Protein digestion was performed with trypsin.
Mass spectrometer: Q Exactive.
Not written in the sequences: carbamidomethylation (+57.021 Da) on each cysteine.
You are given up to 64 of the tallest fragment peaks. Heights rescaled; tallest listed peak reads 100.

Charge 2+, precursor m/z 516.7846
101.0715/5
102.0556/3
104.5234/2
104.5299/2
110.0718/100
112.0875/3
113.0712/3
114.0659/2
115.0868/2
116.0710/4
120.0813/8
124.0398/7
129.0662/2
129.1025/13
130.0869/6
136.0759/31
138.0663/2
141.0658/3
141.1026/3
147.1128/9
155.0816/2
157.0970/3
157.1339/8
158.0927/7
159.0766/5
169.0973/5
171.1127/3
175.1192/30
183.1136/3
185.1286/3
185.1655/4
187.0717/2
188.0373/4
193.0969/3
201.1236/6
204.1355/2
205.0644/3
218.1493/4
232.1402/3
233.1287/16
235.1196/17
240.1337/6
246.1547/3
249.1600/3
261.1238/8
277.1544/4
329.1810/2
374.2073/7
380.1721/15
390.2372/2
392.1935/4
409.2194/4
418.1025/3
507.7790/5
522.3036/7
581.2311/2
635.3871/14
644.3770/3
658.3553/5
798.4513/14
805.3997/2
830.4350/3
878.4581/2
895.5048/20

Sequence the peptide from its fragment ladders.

Since the precursor at m/z 516.7846 has charge 2+, its neutral mass is 1031.555 Da.

The y ladder begins at 19.018 (water plus a proton) and is read from the C-terminus:
y1 175.1192: +156.1014 = R
y2 246.1547: +71.0355 = A
y3 409.2194: +163.0647 = Y
y4 522.3036: +113.0842 = L/I
y5 635.3871: +113.0835 = L/I
y6 798.4513: +163.0642 = Y
y7 895.5048: +97.0535 = P
Delta mass, final y ion to intact peptide (MH+): 137.06 = H

The matched peptide reads HPYLLYAR and has a calculated mass of 1031.555 Da. Telling L from I takes more than these masses.

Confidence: 0.99
Fragment ions:
immonium H 110.0718
immonium R-NH3 112.0875
immonium Y 136.0759
y1-NH3 158.0927
y1 175.1192
internal PY-CO 233.1287
b2 235.1196
y2 246.1547
internal YL-CO 249.1600
internal PY 261.1238
internal YL 277.1544
internal PYL 374.2073
b3-H2O 380.1721
internal YLL 390.2372
y3-NH3 392.1935
y3 409.2194
p-H2O++ 507.7790
y4 522.3036
y5 635.3871
y6 798.4513
y7 895.5048